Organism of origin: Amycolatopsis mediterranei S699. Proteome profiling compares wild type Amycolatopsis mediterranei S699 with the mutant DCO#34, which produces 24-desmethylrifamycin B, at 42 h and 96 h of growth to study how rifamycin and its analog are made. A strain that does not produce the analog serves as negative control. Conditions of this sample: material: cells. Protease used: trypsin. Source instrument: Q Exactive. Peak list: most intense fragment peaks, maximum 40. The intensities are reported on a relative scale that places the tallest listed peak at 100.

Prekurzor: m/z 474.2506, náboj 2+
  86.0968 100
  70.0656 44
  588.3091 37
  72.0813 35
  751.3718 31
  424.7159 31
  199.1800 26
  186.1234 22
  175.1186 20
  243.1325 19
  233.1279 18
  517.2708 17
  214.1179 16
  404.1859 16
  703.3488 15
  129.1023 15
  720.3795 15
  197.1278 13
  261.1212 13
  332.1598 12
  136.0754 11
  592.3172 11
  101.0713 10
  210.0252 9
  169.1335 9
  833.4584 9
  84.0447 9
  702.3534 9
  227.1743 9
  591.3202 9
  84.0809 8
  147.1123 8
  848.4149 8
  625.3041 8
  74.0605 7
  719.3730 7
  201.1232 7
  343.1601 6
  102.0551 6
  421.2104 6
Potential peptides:
1. VPYAIGGDR: confident
Calculated mass: 946.4872 Da; Mass error: -0.6 ppm; Backbone bonds with an ion: 6 of 8; Organism: Amycolatopsis mediterranei; Observed mass: 946.487 Da; Stretches of unproven order: G6-D8
Peak identities:
  86.0968 100 Imm-L/I
  70.0656 44 Imm-P
  588.3091 37 y6
  72.0813 35 Imm-V
  751.3718 31 y7
  424.7159 31 y8^2
  199.1800 26 n/a
  186.1234 22 n/a
  175.1186 20 y1
  243.1325 19 n/a
  233.1279 18 int PY-CO
  517.2708 17 y5
  214.1179 16 n/a
  404.1859 16 y4
  703.3488 15 n/a
  129.1023 15 n/a
  720.3795 15 n/a
  197.1278 13 b2
  261.1212 13 int PY
  332.1598 12 int PYA
  136.0754 11 Imm-Y
  592.3172 11 n/a
  101.0713 10 n/a
  210.0252 9 n/a
  169.1335 9 a2
  833.4584 9 n/a
  84.0447 9 n/a
  702.3534 9 n/a
  227.1743 9 n/a
  591.3202 9 n/a
  84.0809 8 n/a
  147.1123 8 n/a
  848.4149 8 n/a
  625.3041 8 n/a
  74.0605 7 n/a
  719.3730 7 n/a
  201.1232 7 n/a
  343.1601 6 int IGGD
  102.0551 6 n/a
  421.2104 6 n/a